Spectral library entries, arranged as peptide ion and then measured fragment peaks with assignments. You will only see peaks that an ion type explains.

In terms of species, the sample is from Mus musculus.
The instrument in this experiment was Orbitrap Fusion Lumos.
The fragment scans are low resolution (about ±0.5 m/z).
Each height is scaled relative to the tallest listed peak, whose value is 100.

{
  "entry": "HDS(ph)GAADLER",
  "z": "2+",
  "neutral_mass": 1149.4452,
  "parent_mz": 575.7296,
  "peaks": [[175.10, 37, "y1"], [253.08, 51, "b2"], [304.24, 26, "y2"], [378.95, 25, "b4-H3PO4"], [417.06, 50, "y3"], [514.19, 25, "y4-H2O"], [526.74, 100, "parent-H3PO4(2+)"], [731.26, 38, "y7"], [800.37, 42, "y8-H3PO4"], [915.25, 86, "y9-H3PO4"]]
}
ID confidence: almost certain, 99%